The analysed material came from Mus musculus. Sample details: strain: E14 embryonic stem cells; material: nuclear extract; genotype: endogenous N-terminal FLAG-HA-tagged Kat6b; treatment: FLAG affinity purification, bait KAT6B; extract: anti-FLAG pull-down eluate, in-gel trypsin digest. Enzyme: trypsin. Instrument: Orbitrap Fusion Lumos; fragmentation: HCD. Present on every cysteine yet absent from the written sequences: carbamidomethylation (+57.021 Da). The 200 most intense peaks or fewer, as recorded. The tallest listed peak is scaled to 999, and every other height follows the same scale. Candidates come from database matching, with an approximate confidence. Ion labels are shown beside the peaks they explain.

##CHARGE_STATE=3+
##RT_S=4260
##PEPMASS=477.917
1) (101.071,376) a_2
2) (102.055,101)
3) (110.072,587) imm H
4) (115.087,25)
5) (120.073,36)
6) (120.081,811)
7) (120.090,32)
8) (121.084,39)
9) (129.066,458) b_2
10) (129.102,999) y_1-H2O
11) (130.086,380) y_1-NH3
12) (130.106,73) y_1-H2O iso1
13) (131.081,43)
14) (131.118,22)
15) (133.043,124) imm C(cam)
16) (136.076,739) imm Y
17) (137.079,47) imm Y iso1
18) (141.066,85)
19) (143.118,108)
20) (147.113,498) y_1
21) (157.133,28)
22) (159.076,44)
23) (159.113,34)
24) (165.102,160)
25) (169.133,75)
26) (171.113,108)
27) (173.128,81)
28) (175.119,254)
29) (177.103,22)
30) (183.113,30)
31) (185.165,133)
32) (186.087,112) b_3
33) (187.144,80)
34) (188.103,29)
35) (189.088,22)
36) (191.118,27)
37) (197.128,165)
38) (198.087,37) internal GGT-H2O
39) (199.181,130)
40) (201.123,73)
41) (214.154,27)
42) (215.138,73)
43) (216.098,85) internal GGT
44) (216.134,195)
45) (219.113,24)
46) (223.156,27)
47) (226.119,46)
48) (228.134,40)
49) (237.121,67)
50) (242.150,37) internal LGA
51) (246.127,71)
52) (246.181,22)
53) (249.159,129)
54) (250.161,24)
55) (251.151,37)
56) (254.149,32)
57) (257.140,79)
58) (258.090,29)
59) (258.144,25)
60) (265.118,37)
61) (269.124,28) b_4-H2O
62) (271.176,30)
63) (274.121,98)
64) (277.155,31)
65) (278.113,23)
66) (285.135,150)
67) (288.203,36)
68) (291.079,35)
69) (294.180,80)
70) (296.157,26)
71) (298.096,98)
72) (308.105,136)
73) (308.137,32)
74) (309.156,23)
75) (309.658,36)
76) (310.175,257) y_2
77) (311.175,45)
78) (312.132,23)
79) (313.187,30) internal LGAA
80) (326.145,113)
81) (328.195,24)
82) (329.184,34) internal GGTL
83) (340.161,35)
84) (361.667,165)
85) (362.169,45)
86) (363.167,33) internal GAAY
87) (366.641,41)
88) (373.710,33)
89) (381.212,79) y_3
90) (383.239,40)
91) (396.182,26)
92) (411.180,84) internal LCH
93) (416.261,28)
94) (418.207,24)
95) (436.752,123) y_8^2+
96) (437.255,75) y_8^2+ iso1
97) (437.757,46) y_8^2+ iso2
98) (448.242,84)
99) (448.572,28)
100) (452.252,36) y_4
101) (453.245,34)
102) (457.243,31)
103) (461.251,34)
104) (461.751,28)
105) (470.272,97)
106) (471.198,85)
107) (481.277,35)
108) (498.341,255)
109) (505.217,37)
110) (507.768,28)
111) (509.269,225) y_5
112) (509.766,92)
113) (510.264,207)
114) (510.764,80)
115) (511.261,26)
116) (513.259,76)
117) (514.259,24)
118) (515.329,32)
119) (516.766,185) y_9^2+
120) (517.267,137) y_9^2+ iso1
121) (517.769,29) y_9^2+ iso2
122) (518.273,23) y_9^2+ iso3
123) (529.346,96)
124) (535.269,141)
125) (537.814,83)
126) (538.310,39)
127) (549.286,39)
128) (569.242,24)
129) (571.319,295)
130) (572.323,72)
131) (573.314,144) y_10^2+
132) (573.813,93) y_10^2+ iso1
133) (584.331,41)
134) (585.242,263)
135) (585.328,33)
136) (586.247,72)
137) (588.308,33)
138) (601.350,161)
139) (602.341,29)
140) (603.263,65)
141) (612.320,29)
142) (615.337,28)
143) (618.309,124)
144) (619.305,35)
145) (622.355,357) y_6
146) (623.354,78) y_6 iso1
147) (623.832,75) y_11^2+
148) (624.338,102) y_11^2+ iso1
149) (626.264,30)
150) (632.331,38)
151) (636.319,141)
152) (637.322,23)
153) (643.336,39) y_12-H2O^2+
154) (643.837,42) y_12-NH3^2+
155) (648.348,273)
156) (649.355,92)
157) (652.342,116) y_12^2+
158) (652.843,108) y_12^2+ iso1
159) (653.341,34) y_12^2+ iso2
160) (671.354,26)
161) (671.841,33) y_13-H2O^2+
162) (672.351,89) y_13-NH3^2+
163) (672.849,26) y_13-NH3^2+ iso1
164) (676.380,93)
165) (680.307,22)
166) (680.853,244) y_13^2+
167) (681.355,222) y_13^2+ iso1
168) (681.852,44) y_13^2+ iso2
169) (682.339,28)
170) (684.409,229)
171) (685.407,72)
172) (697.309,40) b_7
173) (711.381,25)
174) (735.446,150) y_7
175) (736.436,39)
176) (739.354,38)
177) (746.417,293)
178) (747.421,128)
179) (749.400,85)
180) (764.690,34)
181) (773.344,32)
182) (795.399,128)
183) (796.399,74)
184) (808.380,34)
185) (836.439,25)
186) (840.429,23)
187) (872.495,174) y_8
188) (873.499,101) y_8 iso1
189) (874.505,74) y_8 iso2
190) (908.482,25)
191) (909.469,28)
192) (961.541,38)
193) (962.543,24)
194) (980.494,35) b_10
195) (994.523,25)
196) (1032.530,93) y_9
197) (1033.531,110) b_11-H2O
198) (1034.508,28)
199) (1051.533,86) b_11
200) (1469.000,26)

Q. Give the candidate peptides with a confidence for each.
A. {"AGGTLCHILGAAYK": 0.99}
Looks chimeric with: HFGENM(ox)VISKPQNLFK, charge 4, m/z 477.00; its peaks: b_2 285.135, y_2 294.180, b_4 471.198, b_5 585.242, y_6 746.417, y_8 961.541